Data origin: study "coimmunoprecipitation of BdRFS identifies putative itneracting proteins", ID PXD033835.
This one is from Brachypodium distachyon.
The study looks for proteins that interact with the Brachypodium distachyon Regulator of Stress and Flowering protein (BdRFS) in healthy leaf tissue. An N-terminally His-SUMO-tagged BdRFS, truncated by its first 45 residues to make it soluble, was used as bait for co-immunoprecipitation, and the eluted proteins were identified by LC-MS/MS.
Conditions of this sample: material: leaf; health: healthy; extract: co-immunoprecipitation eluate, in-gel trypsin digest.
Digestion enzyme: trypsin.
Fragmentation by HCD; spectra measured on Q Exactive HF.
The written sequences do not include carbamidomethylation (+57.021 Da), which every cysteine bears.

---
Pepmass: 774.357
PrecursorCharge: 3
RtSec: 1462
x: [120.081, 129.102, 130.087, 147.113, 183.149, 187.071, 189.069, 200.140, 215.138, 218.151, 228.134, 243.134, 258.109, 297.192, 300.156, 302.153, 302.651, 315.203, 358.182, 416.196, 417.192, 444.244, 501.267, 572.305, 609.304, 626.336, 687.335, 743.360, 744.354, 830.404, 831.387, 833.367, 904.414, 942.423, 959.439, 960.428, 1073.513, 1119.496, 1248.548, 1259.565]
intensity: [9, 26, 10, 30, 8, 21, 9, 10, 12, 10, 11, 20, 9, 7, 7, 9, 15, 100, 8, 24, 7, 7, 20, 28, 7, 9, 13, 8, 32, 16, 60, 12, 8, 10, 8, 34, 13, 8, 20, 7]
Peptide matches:
1) MGINPIMM(+15.99)SAGELESGN(+0.98)AGEPAK - 0.65
2) MGINPIM(+15.99)MSAGELESGN(+0.98)AGEPAK - 0.35
Measured neutral mass: 2320.049 Da
Identified fragments under the best match: y3 at 315.203 | y9 at 831.387 | y10 at 960.428 | y8 at 744.354 | y1 at 147.113 | y6 at 572.305 | y1-H2O at 129.102 | b4 at 416.196 | int(GE) at 187.071 | b12 at 1248.548 | int(EL) at 243.134 | y5 at 501.267 | y7 at 687.335 | y11 at 1073.513 | int(EL-CO) at 215.138 | int(IN) at 228.134 | y2 at 218.151 | y10-H2O at 942.423 | y2-H2O at 200.140 | y1-NH3 at 130.087 | b6 at 626.336 | int(AGE) at 258.109 | b2 at 189.069 | b3 at 302.153 | b11 at 1119.496 | b8 at 904.414 | b6-NH3 at 609.304 | y3-H2O at 297.192 | y4 at 444.244 | y13 at 1259.565 | int(GEL) at 300.156